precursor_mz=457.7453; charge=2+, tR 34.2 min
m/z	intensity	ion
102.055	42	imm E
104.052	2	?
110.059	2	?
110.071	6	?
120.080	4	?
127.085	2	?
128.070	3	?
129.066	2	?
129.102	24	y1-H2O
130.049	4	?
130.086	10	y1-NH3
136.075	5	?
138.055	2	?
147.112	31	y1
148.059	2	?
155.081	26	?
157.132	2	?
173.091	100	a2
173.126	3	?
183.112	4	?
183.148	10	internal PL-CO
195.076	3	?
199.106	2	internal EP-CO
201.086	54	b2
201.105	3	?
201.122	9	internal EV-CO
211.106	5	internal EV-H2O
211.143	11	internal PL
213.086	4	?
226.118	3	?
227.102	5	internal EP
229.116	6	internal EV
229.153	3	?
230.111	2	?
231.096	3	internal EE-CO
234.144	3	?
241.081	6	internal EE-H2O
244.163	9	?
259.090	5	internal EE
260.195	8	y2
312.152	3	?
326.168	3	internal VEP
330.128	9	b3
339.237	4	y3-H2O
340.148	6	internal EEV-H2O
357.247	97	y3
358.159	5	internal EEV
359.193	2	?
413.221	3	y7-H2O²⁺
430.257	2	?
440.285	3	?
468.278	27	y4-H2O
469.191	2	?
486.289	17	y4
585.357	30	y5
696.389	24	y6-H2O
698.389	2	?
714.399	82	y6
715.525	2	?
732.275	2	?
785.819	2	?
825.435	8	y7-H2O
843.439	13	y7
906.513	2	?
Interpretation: AEEVEPLK
Probability correct: 99%
Mods: none | Chemical formula: C40H67N9O15 | Precursor error: +0.4 ppm | Intensity explained: 84% | Bond coverage: 7 of 7 | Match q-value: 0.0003 | Source protein: Uncharacterized protein (GXM18_27665, A0ABX6JFN6) | Species: Blautia producta | Observed mass: 913.476 Da | Order not fixed by the main ion series: none

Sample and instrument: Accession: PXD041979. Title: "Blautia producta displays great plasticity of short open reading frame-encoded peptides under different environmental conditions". The analysed material came from Blautia producta ATCC 27340 = DSM 2950. Sample details: strain: DSM 2950; genome: CP039126; material: cells; time: exponential phase; medium: YCFA; extract: low-molecular-weight fraction, basic depletion (ACN/TEAB). The proteins were cleaved with trypsin. Tandem mass spectra were obtained by HCD.